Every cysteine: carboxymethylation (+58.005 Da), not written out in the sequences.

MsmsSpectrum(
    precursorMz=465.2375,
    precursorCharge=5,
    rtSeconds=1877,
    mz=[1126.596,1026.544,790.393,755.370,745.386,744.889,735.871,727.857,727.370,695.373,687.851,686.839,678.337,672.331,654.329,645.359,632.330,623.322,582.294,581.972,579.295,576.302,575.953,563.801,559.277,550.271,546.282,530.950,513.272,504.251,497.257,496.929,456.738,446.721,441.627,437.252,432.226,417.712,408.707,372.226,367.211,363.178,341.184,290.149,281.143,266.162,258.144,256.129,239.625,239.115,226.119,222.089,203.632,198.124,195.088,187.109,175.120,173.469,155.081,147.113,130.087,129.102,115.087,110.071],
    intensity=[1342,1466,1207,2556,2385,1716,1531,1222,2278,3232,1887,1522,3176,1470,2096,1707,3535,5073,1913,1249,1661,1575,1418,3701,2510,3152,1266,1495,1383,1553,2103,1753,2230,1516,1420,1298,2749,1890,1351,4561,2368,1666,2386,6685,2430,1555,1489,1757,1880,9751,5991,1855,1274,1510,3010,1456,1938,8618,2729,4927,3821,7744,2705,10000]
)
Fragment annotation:
| m/z | ion |
|---|---|
| 110.071 | Imm-H |
| 129.102 | y1-H2O |
| 130.087 | y1-NH3 |
| 147.113 | y1 |
| 155.081 | internal PG |
| 226.119 | b6^3 |
| 239.115 | b2 |
| 256.129 | internal PGT |
| 258.144 | y2-NH3 |
| 266.162 | internal HK |
| 281.143 | b5-H2O^2 |
| 290.149 | b5^2 |
| 341.184 | internal KPD |
| 363.178 | internal PQH |
| 367.211 | b3 |
| 372.226 | y3 |
| 408.707 | b8-H2O^2 |
| 417.712 | b8^2 |
| 432.226 | internal TSSR |
| 496.929 | y13^3 |
| 513.272 | y9^2 |
| 563.801 | y10^2 |
| 579.295 | b5 |
| 581.972 | y16^3 |
| 623.322 | y11-H2O^2 |
| 632.330 | y11^2 |
| 678.337 | y6-NH3 |
| 687.851 | y12-NH3^2 |
| 695.373 | y6 |
| 735.871 | y13-H2O^2 |
| 744.889 | y13^2 |
| 745.386 | y13^2 M+1 |
| 1126.596 | y10 |
Assignment: THKPDPGTPQHTSSRPPEPQK
Reliability: secure, 99%
Modified residues: none | Elemental formula: C99H156N32O33 | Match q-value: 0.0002 | Protein match: Tight junction protein 2 (TJP2, Q9UDY2) | Residues: 1124-1144 | Species: Homo sapiens | Neutral mass: 2321.151 Da | Stretches of unproven order: T1-H2, P4-D5, G7-T8, P9-Q10, S13-R15, P16-E18, P19-Q20

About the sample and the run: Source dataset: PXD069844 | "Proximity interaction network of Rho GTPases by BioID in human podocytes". Material from Homo sapiens was analysed. Sample conditions: material: immortalized podocytes, streptavidin pulldown; treatment: BioID bait Rac1; genotype: nucleotide-free mutant. Cleavage enzyme: trypsin. The spectra were recorded on Orbitrap Fusion.